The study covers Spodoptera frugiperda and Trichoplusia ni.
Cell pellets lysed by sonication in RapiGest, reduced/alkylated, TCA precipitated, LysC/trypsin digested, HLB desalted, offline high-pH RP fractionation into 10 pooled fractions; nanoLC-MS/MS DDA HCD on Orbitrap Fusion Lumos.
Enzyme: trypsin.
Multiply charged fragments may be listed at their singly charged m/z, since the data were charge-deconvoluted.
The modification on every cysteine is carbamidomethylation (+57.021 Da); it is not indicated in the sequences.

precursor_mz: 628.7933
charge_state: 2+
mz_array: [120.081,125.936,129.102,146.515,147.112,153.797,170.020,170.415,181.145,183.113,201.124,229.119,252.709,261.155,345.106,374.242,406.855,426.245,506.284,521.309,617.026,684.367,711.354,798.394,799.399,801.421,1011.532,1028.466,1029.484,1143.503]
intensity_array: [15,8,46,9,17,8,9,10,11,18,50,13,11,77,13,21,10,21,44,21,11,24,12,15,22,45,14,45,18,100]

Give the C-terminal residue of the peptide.
It is lysine (K).

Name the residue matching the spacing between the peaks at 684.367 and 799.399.
Gap 115.032: aspartate (D), residue mass 115.027.

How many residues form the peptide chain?
Peptide length = 10 residues.

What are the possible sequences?
LDDNDYFLNK
Estimated confidence: firm

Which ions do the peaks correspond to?
1143.50: y9; 261.16: y2; 201.12: a2; 129.10: y1-H2O; 1028.47: y8; 684.37: y5; 799.40: y6; 374.24: y3; 521.31: y4; 147.11: y1; 120.08: immonium F; 229.12: b2; 345.11: internal DDN

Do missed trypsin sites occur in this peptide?
No missed sites.